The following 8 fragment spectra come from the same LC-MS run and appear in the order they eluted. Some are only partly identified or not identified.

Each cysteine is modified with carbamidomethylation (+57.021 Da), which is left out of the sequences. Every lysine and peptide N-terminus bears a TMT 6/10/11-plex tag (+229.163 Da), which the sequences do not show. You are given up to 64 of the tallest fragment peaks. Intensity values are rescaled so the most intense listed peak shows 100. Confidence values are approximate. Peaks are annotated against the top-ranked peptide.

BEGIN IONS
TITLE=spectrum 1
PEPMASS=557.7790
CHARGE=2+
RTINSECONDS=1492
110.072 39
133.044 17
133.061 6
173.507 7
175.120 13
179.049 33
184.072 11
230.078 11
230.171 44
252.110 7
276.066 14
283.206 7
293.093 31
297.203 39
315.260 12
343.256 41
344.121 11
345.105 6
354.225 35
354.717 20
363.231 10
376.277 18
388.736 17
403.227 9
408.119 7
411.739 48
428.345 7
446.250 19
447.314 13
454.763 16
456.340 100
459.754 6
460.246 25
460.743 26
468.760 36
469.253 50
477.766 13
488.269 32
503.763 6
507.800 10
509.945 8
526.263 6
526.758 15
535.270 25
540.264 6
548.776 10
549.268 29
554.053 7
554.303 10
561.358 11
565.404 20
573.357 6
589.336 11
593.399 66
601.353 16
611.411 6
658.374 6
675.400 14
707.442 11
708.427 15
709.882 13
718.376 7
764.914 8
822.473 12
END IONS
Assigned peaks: 179.049 [y1], 293.093 [y2], 408.119 [y3], 343.256 [b1], 456.340 [b2], 593.399 [b3], 707.442 [b4], 354.225 [b4++], 822.473 [b5], 411.739 [b5++], 468.760 [b6++], 276.066 [y2-NH3], 403.227 [b5-NH3++], 459.754 [b6-H2O++], 460.246 [b6-NH3++], 315.260 [a1], 428.345 [a2], 565.404 [a3], 548.776 [parent-H2O++], 549.268 [parent-NH3++], 230.078 [internal NN[Deamidated]], 252.110 [internal HN], 344.121 [internal NN[Deamidated]N], 110.072 [Imm-H], 133.044 [Imm-C(cam)], 230.171 [cleaved tag]
Match: IIHNN[Deamidated]NC 0.75; or IIHN[Deamidated]NNC 0.25
The doubt is over which residue is modified.

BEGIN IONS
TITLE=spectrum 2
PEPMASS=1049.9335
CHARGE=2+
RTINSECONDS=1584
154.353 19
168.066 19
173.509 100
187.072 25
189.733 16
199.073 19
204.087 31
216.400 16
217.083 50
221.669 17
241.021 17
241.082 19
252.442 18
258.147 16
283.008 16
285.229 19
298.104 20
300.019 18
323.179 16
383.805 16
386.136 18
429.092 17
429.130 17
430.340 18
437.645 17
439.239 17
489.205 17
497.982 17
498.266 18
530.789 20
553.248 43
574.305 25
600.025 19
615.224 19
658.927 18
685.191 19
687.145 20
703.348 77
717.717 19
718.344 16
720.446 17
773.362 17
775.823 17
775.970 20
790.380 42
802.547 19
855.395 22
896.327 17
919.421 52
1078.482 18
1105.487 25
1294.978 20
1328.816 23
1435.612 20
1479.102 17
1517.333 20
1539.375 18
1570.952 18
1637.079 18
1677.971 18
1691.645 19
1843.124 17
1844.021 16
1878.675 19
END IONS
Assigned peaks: 574.305 [b3], 703.348 [b4], 790.380 [b5], 919.421 [b6], 1105.487 [b8]
Match: SQEESEEGEEDATSEVD 0.60

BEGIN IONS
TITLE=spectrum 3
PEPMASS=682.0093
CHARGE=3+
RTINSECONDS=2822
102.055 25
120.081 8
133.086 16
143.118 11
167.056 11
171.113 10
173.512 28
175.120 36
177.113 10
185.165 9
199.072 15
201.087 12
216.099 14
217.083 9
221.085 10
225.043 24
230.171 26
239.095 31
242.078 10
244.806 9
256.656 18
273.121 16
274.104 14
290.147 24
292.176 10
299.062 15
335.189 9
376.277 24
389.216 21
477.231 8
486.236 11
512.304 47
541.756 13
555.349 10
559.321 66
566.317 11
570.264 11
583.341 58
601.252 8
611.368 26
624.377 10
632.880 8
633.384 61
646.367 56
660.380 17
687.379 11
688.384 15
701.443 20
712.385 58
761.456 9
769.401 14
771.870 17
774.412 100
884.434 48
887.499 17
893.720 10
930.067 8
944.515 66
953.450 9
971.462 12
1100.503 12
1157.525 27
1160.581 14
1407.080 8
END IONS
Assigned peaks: 175.120 [y1], 290.147 [y2], 389.216 [y3], 559.321 [y5], 687.379 [y6], 774.412 [y7], 887.499 [y8], 944.515 [y9], 1160.581 [y11], 512.304 [b3], 583.341 [b4], 712.385 [b5], 769.401 [b6], 884.434 [b7], 971.462 [b8], 1100.503 [b9], 1157.525 [b10], 273.121 [y2-NH3], 335.189 [y6-H2O++], 566.317 [b4-NH3], 953.450 [b8-H2O], 555.349 [a4], 143.118 [internal GL-CO], 171.113 [internal GL], 199.072 [internal SE-H2O], 201.087 [internal AE], 216.099 [internal SQ], 217.083 [internal SE], 274.104 [internal SEG], 102.055 [Imm-E], 230.171 [cleaved tag]
Match: GPQAEGDSEGLSQGLVDR 0.99
Modifications: only the fixed ones; Backbone bonds with an ion: 14 of 17; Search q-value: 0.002

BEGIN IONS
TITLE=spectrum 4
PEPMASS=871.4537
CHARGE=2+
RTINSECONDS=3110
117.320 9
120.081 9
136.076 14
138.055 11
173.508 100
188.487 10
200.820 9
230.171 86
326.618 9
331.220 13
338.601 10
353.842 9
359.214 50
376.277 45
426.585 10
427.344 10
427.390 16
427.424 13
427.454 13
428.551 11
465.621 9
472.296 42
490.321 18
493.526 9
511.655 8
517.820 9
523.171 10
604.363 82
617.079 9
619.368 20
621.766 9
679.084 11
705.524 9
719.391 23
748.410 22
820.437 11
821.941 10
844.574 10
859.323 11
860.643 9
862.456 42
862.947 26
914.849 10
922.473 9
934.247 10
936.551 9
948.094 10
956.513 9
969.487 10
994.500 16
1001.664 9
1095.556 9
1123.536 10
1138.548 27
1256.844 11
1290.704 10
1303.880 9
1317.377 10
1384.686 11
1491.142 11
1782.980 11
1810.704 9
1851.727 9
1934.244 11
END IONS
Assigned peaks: 376.277 [y1], 490.321 [y2], 604.363 [y3], 719.391 [y4], 820.437 [y5], 994.500 [y7], 1123.536 [y8], 359.214 [b1], 472.296 [b2], 619.368 [b3], 748.410 [b4], 922.473 [b6], 1138.548 [b8], 331.220 [a1], 862.456 [parent-H2O++], 862.947 [parent-NH3++], 120.081 [Imm-F], 230.171 [cleaved tag]
Match: ELFESSTN[Deamidated]NNK 0.99
Modifications: deamidation on N8; Backbone bonds with an ion: 9 of 10; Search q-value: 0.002

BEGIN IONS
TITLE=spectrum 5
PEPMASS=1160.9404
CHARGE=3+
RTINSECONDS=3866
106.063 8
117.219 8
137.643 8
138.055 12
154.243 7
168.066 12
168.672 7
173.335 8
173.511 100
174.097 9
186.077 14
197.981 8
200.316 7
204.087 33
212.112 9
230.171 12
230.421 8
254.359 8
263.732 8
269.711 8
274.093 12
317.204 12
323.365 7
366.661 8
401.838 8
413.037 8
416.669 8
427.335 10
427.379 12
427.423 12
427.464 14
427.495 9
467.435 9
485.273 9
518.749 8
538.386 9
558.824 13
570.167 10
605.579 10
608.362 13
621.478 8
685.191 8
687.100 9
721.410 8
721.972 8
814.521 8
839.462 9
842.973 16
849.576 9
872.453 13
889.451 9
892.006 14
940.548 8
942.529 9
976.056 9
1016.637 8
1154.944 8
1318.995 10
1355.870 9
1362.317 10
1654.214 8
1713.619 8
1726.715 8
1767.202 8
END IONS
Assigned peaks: 872.453 [y8], 317.204 [b1], 558.824 [b7++], 608.362 [b8++], 721.410 [b10++], 892.006 [b13++], 942.529 [b14++], 1154.944 [parent-NH3+++], 230.171 [cleaved tag]
Match: SPGSNSKVPEIEVTVEGPNNNNPQTSAVR as its M+1 isotope 0.60; or SPGSNSKVPEIEVTVEGPNNN[Deamidated]NPQTSAVR 0.20
Either deamidation, or the instrument picked a heavier isotope.

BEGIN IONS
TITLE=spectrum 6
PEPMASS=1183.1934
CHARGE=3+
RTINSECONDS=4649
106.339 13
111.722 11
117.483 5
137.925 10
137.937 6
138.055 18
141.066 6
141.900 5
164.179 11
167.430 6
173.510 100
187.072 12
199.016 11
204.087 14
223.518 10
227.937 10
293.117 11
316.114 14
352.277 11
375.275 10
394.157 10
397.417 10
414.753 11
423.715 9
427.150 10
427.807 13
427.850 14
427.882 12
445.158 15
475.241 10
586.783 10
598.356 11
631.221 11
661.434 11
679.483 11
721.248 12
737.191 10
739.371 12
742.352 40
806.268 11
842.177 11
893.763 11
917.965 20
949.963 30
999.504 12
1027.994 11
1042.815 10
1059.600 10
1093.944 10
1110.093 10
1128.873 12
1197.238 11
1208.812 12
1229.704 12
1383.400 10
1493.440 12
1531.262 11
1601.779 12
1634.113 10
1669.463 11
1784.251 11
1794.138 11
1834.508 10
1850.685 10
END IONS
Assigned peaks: 721.248 [y6], 739.371 [b9++], 949.963 [b12++], 999.504 [b13++], 1027.994 [b14++], 316.114 [y3-H2O], 445.158 [y4-H2O]
Match: EDM[Oxidation]AALEKDYEEVGVDSVEGEGEEEGEE 0.60

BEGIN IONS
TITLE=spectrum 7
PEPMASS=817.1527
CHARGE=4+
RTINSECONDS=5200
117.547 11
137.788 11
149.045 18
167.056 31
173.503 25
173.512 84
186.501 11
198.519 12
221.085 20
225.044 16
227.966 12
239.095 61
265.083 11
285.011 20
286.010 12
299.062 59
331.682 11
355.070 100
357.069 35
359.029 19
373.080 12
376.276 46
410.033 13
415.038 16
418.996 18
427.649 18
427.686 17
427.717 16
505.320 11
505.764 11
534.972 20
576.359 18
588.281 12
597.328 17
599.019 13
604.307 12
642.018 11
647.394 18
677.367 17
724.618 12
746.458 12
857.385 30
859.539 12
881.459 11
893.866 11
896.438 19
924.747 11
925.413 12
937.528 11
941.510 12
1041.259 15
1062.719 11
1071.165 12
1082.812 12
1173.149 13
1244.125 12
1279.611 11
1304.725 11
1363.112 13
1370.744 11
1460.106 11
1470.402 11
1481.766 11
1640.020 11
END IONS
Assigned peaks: 376.276 [y1], 505.320 [y2], 576.359 [y3], 647.394 [y4], 746.458 [y5], 859.539 [y6], 941.510 [y16++], 588.281 [b4], 857.385 [b7]
Match: EGDGPDGPADDGAGAQ[Deamidated]ADLEHSLLVAAEK as its M+1 isotope 0.85
Modifications: deamidation on Q16; Backbone bonds with an ion: 9 of 28

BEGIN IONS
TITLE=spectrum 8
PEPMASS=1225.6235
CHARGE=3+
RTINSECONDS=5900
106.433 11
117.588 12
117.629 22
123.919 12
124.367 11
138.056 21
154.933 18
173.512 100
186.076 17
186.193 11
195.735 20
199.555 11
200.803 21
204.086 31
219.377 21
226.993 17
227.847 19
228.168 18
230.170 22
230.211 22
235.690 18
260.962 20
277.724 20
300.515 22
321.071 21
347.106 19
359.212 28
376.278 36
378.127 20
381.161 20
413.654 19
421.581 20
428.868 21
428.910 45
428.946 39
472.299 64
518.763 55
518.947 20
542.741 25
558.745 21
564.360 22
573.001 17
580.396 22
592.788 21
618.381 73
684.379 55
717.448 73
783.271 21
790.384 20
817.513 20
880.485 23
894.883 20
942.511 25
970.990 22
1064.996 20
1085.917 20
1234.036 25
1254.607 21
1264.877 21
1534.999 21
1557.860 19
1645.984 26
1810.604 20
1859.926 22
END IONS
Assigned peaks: 376.278 [y1], 618.381 [y4], 717.448 [y5], 359.212 [b1], 472.299 [b2], 684.379 [b4], 230.170 [cleaved tag]
Match: EIPDPDSAELLCCTFQPVNNNLTVVGNAK as its M+1 isotope 0.50

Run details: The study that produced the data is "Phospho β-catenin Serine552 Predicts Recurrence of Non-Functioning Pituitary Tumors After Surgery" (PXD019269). The sample comes from Homo sapiens. SDS lysis of frozen tumour tissue, pooling per subgroup, trypsin digestion, TMT 4-plex labelling, basic pH RP fractionation into 12 fractions, TiO2 phosphopeptide enrichment; nanoLC-MS/MS on Orbitrap Fusion/Velos, HCD, data-dependent. Sample details: material: pituitary tumour tissue; clinical group: non-functioning pituitary tumour; extract: TiO2 phosphopeptide enrichment; tmt channels: non-invasive/non-recurrent (126), invasive (127, 129), recurrent (130); fraction: bRPLC fraction 5. Digested with trypsin. Spectra were acquired by HCD fragmentation.